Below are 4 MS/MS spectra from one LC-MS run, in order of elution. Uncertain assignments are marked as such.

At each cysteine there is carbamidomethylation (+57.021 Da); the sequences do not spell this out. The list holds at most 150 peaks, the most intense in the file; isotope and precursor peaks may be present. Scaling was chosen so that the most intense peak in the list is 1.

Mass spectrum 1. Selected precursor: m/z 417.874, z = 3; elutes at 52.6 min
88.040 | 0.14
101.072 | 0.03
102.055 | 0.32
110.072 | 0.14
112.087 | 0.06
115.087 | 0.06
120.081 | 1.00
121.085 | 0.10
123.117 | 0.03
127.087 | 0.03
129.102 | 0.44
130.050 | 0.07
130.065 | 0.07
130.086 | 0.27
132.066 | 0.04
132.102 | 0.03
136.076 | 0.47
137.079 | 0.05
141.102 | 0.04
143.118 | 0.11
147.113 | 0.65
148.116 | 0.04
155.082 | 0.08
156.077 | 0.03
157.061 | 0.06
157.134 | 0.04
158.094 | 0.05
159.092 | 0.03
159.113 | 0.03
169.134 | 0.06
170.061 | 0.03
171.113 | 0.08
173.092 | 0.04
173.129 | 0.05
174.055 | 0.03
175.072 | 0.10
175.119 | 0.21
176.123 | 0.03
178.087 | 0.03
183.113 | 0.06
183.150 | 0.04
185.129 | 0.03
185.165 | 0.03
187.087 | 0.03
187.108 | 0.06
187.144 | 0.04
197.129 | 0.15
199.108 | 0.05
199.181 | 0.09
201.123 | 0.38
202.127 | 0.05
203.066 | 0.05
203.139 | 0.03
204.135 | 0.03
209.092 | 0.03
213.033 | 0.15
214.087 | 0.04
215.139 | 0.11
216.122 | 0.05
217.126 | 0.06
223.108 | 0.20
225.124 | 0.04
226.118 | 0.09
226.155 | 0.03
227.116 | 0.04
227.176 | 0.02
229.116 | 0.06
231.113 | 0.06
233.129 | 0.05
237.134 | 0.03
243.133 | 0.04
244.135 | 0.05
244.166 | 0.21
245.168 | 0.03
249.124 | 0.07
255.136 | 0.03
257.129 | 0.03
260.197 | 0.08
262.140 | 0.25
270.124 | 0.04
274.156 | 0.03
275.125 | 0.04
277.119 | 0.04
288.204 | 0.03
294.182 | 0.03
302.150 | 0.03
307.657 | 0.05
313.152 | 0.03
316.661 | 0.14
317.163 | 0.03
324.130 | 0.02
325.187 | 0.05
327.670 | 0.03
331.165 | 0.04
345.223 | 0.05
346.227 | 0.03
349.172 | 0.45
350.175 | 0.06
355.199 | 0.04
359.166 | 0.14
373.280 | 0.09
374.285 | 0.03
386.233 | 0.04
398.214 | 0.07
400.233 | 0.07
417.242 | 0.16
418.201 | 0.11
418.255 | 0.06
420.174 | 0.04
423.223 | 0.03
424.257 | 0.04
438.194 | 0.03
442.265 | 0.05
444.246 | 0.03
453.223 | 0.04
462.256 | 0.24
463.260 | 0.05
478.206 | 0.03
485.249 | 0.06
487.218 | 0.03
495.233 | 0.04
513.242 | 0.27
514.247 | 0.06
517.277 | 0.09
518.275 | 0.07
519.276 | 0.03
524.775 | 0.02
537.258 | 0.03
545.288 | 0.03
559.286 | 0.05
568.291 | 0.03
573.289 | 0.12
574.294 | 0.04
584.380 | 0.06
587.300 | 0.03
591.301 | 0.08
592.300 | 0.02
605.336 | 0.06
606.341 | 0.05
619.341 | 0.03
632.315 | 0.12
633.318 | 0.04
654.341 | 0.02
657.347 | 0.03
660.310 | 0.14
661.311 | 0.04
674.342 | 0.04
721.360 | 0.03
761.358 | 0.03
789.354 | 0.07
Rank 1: DSRPGFELSDK via the M+1 peak, probability 0.99
Bond coverage: 9 of 10
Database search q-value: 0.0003
Measured neutral mass: 1250.600 Da (M+1 peak)
Residues the ladder does not order: P4-G5
What each peak is: 88.04 (a1), 102.06 (Imm-E), 112.09 (Imm-R-NH3), 120.08 (Imm-F), 121.09 (Imm-F iso1), 129.10 (y1-H2O), 130.09 (y1-NH3), 147.11 (y1), 148.12 (y1 iso1), 175.07 (a2), 203.07 (b2), 262.14 (y2), 302.15 (internal-PGF), 331.17 (y3-H2O), 349.17 (y3), 350.18 (y3 iso1), 359.17 (b3), 398.21 (internal-SRPG), 444.25 (y4-H2O), 462.26 (y4), 463.26 (y4 iso1), 485.25 (a5), 495.23 (b9 2+), 513.24 (b5), 514.25 (b5 iso1), 524.78 (y9 2+), 559.29 (y10-H2O 2+), 568.29 (y10 2+), 573.29 (y5-H2O), 574.29 (y5-H2O iso1), 591.30 (y5), 592.30 (y5 iso1), 632.32 (a6), 633.32 (a6 iso1), 660.31 (b6), 661.31 (b6 iso1), 761.36 (a7), 789.35 (b7)

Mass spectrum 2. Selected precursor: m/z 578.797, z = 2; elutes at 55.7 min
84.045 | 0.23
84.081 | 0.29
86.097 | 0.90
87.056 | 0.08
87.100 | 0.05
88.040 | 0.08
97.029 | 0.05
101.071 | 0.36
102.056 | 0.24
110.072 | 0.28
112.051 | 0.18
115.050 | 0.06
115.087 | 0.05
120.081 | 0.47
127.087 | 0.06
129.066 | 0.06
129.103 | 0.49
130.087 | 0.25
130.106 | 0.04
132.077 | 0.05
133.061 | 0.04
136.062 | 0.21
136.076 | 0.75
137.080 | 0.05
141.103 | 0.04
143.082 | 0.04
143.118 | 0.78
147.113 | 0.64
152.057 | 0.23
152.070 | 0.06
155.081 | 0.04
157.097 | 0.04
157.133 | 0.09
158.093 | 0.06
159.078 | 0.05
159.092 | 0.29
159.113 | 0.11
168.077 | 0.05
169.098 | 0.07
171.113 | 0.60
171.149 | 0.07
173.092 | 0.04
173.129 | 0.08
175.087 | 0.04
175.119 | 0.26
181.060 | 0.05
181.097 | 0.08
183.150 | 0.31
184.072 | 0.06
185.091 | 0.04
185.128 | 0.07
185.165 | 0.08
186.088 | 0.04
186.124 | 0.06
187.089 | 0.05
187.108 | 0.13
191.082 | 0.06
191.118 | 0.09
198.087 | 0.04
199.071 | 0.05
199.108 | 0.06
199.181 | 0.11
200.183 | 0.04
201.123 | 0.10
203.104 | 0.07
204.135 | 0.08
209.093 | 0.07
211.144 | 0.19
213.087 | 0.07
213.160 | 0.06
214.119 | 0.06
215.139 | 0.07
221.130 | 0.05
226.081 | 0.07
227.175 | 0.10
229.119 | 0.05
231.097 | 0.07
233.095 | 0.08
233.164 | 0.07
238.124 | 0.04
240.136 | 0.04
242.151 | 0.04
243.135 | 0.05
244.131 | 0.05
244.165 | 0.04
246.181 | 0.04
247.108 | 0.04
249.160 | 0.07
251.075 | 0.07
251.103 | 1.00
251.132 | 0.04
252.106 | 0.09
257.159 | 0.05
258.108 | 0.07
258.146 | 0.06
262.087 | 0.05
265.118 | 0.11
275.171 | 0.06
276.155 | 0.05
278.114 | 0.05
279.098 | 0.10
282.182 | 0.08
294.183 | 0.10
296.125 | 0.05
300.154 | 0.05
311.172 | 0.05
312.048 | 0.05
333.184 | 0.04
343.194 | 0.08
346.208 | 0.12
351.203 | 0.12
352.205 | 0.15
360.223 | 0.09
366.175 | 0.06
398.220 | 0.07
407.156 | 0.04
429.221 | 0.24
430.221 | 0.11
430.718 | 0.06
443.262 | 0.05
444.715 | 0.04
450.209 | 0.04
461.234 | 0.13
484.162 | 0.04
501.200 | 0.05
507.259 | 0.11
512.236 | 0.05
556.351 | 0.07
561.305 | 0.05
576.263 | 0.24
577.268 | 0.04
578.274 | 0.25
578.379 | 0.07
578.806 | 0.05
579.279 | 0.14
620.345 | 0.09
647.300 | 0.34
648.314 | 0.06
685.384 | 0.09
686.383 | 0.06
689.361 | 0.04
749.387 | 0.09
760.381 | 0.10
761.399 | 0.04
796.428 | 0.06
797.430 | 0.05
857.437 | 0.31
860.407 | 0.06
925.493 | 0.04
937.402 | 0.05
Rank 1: GLEPLAN[Deamidated]DAQK, probability 0.99
Bond coverage: 9 of 10
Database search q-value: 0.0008
Measured neutral mass: 1155.579 Da
Residues the ladder does not order: G1-L2
What each peak is: 84.05 (Imm-E-H2O), 84.08 (Imm-K-NH3), 86.10 (Imm-L/I), 87.10 (Imm-L/I iso1), 88.04 (Imm-D), 101.07 (Imm-Q), 102.06 (Imm-E), 129.10 (y1-H2O), 130.09 (y1-NH3), 130.11 (y1-H2O iso1), 143.12 (a2), 147.11 (y1), 171.11 (b2), 257.16 (y2-H2O), 258.15 (y2-NH3), 275.17 (y2), 282.18 (internal-PLA), 300.15 (b3), 346.21 (y3), 429.22 (y8 2+), 461.23 (y4), 512.24 (internal-PLAN[Deamidated]D), 576.26 (y5), 577.27 (y5 iso1), 647.30 (y6), 760.38 (y7), 857.44 (y8)

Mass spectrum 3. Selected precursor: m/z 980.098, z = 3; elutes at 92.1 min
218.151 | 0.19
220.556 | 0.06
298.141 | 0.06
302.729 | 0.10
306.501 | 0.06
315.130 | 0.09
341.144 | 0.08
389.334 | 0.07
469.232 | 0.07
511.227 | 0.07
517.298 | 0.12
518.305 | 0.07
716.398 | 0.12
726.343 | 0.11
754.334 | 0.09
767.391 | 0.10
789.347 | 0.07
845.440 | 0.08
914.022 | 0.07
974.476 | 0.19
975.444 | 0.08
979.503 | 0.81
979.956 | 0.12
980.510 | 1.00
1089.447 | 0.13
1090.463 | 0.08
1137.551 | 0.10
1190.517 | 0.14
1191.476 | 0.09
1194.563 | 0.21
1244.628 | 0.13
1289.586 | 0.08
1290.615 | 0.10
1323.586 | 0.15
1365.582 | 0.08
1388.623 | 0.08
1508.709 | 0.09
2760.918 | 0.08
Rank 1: MLHEGWTM[Oxidation]SPNEGQEGYEEAQAEVAK via the M+1 peak, probability 0.95
Bond coverage: 13 of 25
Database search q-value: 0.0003
Measured neutral mass: 2937.272 Da (M+1 peak)
Residues the ladder does not order: M1-E4, G5-W6, T7-S9, P10-E12, A20-Q21, A22-V24, A25-K26
What each peak is: 218.15 (y2), 315.13 (internal-EGQ), 341.14 (internal-PNE), 511.23 (b4), 517.30 (y5), 518.31 (y5 iso1), 716.40 (y7), 726.34 (y13 2+), 754.33 (b6), 845.44 (y8), 974.48 (y9), 1089.45 (b9), 1137.55 (y10), 1194.56 (y11), 1323.59 (y12), 1365.58 (b12-CH4SO), 1508.71 (y14)

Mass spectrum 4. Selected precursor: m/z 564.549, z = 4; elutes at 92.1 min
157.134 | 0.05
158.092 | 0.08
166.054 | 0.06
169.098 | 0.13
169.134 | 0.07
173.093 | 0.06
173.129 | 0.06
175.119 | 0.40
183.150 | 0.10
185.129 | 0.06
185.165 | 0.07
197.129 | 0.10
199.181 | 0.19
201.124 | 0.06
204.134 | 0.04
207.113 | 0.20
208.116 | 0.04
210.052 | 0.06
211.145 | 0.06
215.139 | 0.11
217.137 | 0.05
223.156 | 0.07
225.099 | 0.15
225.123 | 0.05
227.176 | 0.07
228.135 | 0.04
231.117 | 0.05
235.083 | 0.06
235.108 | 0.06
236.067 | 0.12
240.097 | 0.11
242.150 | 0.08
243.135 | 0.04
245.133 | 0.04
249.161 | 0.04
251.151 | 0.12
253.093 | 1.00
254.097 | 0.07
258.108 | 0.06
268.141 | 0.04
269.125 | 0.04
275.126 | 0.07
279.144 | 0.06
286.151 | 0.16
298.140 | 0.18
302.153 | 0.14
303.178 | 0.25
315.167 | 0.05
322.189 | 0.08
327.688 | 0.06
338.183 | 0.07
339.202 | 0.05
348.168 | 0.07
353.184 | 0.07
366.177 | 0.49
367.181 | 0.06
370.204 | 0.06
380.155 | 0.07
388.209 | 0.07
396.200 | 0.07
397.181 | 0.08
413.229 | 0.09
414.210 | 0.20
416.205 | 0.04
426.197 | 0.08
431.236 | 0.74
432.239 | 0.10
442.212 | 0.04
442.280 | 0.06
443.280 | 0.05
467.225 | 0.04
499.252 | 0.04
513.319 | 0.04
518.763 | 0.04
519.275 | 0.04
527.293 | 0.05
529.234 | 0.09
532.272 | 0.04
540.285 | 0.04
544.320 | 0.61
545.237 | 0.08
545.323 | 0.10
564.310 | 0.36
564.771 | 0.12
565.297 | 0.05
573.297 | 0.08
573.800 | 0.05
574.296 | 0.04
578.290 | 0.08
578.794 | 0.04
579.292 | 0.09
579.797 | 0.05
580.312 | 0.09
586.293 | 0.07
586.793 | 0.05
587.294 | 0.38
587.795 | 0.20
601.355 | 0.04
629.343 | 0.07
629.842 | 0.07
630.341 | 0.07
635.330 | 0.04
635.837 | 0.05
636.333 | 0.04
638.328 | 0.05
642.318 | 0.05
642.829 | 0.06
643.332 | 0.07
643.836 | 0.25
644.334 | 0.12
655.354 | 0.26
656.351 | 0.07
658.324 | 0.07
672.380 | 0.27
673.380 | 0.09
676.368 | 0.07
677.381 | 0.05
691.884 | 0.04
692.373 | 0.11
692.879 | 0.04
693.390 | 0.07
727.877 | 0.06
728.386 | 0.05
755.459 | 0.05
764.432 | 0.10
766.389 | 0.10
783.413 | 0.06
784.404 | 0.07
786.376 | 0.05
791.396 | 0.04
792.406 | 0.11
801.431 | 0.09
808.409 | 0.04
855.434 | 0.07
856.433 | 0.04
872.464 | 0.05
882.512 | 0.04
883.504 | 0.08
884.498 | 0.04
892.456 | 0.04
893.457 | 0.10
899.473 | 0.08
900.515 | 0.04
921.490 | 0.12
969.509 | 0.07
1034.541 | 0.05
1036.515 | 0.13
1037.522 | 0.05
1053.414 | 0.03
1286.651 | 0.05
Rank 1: unidentified
Measured neutral mass: 2254.167 Da

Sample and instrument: Organisms in this study: Caenorhabditis elegans and Homo sapiens. Enzymatic digestion was performed using trypsin. The spectra come from Q Exactive HF, and fragmentation was by HCD.